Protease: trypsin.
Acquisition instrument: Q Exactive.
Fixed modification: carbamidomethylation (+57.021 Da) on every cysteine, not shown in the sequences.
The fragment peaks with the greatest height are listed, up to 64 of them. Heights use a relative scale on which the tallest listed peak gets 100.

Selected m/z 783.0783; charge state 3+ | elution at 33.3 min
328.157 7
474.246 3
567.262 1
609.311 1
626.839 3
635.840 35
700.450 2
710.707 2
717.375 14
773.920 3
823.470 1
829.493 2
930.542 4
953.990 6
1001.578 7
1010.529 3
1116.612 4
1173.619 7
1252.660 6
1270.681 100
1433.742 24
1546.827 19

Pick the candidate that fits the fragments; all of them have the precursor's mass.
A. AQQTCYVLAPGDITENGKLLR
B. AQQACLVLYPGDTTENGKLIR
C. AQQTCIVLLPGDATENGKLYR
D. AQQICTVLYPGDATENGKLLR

AQQICTVLYPGDATENGKLLR, listed as D.

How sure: 0.99
Assigned peaks: [(626.839, "y12-H2O++"), (635.840, "y12++"), (700.450, "y6"), (717.375, "y13++"), (773.920, "y14++"), (829.493, "y7"), (930.542, "y8"), (953.990, "y17++"), (1001.578, "y9"), (1010.529, "y18++"), (1116.612, "y10"), (1173.619, "y11"), (1252.660, "y12-H2O"), (1270.681, "y12"), (1433.742, "y13"), (1546.827, "y14")]